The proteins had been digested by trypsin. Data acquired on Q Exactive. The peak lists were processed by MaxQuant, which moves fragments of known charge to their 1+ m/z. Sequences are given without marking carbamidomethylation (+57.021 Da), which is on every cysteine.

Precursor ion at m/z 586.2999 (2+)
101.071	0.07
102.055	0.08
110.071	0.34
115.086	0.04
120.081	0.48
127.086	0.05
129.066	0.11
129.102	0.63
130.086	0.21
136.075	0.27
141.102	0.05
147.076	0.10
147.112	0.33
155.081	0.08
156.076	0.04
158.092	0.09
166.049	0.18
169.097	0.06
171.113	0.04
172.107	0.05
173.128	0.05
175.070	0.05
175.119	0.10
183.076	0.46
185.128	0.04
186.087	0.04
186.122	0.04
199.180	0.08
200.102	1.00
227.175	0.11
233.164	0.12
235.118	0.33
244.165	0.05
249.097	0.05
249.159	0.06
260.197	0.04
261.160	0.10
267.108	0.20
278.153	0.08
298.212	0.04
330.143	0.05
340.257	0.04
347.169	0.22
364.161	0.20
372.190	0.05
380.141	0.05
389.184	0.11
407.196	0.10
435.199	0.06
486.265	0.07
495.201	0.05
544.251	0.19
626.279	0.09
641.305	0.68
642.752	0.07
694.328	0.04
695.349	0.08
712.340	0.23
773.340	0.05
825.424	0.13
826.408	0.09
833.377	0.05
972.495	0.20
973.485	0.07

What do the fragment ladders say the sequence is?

The precursor ion at m/z 586.2999 carries charge 2+, so its neutral mass is 1170.585 Da.

y series, C-terminal end first, starting from the mass of water plus a proton (19.018):
y1 147.112: +128.094 = K
y2 278.153: +131.041 = M
y3 407.196: +129.043 = E
y4 544.251: +137.055 = H
y5 641.305: +97.054 = P
y6 712.340: +71.035 = A
y7 825.424: +113.084 = L/I
y8 972.495: +147.071 = F
Gap between the last y ion and the whole peptide (MH+): 199.10 = a gap that fits A + Q (order open)

We read the b series from the N-terminus, starting from a proton (1.007):
b2 200.102: +199.095 = a gap that fits A + Q (order open)
b3 347.169: +147.067 = F

These steps get as far as [gap 199.095]FLAPHEMK, leaving the gaps open. L = Leu or Ile.

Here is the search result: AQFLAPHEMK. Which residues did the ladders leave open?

- AQ: calculated 199.096, observed 199.095
Total: 1170.586 Da calculated, 1170.585 Da from the precursor.

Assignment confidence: almost certain, 99%
Explained peaks: b2 200.102; y5 641.305; y1-H2O 129.102; imm(F) 120.081; b2-NH3 183.076; imm(H) 110.071; y1 147.112; int PH 235.118; y6 712.340; b3 347.169; y1-NH3 130.086; int PHE 364.161; y8 972.495; int HE 267.108; y4 544.251; y7 825.424; int FL-CO 233.164; y3-H2O 389.184; int FL 261.160; y3 407.196; y2 278.153; imm(E) 102.055; imm(Q) 101.071; int AP 169.097; int APHE 435.199; int HE-H2O 249.097; int PHEM 495.201; a2 172.107; int AP-CO 141.102; b3-NH3 330.143; y6-H2O 694.328; int LA 185.128